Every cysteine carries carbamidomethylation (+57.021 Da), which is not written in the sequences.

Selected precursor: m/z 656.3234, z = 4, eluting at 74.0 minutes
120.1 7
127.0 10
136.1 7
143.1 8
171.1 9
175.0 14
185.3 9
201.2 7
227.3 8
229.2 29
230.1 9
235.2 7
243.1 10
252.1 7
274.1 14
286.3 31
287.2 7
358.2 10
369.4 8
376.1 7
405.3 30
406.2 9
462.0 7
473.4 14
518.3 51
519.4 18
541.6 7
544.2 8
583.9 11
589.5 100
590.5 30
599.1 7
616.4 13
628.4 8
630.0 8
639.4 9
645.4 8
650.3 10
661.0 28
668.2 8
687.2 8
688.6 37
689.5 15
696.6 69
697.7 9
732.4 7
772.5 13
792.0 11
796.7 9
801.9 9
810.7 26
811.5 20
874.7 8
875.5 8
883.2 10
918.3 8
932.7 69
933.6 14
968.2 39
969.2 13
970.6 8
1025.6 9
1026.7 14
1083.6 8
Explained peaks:
m/z 175.0: y(1)
m/z 274.1: y(2)
m/z 405.3: y(3)
m/z 518.3: y(4)
m/z 589.5: y(5)
m/z 688.6: y(6)
m/z 243.1: b(3)
m/z 661.0: b(12)^2
m/z 696.6: b(13)^2
m/z 810.7: b(15)^2
m/z 583.9: b(16)^3
m/z 932.7: b(17)^2
m/z 968.2: b(18)^2
m/z 874.7: y(8) or b(16)^2
m/z 136.1: imm. Y
m/z 519.4: y(4) 13C
m/z 590.5: y(5) 13C
m/z 689.5: y(6) 13C
Top hit: GGKYENITDRADAPMEDAVALMVR
Estimated probability: 0.99
Runners-up: -
PTMs: none | Elemental formula: C110H180N32O38S2 | Theoretical neutral mass: 2621.2578 Da | Error: +2.6 ppm | Matched intensity: 55% | Measured neutral mass: 2621.264 Da | Order not shown by the fragments: G1-K3, Y4-D12, P14-M15

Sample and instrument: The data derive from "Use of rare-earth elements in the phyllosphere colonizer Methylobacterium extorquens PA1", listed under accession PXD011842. The material is from Methylorubrum extorquens PA1. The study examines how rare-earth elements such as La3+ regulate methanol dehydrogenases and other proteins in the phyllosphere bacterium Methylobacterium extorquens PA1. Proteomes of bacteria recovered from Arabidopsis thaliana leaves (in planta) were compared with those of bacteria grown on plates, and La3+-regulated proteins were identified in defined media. Experimental condition: strain: PA1; material: bacterial cells. Digest: trypsin. Acquisition: HCD on Orbitrap Fusion. Fragment m/z values are accurate only to about 0.5.